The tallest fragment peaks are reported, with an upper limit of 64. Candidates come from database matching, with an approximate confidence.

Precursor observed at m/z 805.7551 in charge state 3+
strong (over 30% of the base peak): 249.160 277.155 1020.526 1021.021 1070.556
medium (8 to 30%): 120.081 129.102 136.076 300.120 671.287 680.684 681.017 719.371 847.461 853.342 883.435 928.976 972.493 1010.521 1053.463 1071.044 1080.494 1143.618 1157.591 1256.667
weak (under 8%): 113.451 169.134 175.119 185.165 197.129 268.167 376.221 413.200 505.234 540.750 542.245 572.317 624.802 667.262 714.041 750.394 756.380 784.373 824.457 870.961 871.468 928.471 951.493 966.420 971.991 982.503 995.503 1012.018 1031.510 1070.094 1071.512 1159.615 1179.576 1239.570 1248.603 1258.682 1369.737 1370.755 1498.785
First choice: YIVPSDLEELVFYKSNLTER
Certainty: confident
Monoisotopic mass: 2414.2369 Da | Precursor mass error: +2.7 ppm | Explained intensity: 51% | Taxon: Cellulophaga lytica | Order not shown by the fragments: Y1-I2, L7-E8, S15-E19
Annotation: {"120.081": "imm. F", "136.076": "imm. Y", "169.134": "internal VP-28", "175.119": "y1", "197.129": "internal VP", "249.160": "a2", "277.155": "b2", "300.120": "internal PSD", "376.221": "b3", "413.200": "internal PSDL", "542.245": "internal PSDLE", "671.287": "internal PSDLEE", "680.684": "y17^3", "719.371": "y6", "847.461": "y7", "870.961": "y14^2", "871.468": "y14^2 M+1", "928.471": "y15^2", "928.976": "y15^2 M+1", "971.991": "y16^2", "972.493": "y16^2 M+1", "1010.521": "y8", "1012.018": "y17-17^2", "1020.526": "y17^2", "1157.591": "y9", "1256.667": "y10", "1258.682": "b11", "1369.737": "y11", "1498.785": "y12"}
Likely also present: VSLDHNEVDAVSVSLWDDFDR (3+), giving y6 853.342, y8 1053.463, b10 1080.494, y10 1239.570

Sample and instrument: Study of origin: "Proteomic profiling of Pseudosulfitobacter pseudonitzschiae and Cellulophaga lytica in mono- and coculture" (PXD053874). The study's record names Cellulophaga lytica and Pseudosulfitobacter pseudonitzschiae. Experimental condition: material: cells from agar colonies; medium: RMAR agar (1.2% agar). Digested with trypsin. Peptides were fragmented with HCD and the spectra were recorded on Orbitrap Exploris 480.